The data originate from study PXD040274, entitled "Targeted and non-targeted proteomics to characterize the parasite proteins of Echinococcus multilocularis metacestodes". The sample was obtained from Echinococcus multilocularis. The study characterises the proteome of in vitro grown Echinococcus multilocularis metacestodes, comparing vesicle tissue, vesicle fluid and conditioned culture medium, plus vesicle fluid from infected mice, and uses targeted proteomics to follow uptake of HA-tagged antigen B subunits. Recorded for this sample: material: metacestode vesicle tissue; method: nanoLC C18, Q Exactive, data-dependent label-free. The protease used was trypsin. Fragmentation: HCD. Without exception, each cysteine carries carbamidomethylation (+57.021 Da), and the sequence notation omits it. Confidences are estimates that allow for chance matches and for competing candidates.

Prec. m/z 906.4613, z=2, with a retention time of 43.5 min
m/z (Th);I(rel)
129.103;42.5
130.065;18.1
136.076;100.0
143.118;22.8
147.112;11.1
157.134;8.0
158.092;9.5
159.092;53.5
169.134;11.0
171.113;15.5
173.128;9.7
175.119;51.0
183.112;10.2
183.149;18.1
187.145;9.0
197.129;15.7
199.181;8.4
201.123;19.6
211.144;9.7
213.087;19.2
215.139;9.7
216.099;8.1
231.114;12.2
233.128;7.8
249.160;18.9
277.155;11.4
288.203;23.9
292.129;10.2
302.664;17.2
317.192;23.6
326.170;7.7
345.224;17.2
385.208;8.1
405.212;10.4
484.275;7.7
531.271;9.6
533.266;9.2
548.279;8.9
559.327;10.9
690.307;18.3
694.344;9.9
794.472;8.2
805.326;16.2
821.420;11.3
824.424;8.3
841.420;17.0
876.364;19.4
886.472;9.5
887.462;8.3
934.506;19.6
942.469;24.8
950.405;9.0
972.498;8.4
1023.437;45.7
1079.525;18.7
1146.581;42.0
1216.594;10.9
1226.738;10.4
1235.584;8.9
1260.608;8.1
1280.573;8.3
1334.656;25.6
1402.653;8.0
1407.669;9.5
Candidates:
1. LYQFNPDLFDVDAVR (good)
Modified residues: none
Monoisotopic mass: 1810.8890 Da
Matched intensity: 34%
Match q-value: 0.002
Order taken from the database: L1-Y2, P6-D7, F9-D10, V11-D12, A13-V14
Annotated peaks:
imm(Y) 136.076
y1-NH3 158.092
y1 175.119
a2 249.160
b2 277.155
int(PDL) 326.170
y3 345.224
int(VDAV) 385.208
b3 405.212
y5 559.327
y7 821.420
y8 934.506
y10 1146.581
b10-H2O 1235.584
y11 1260.608
b11-H2O 1334.656
y12 1407.669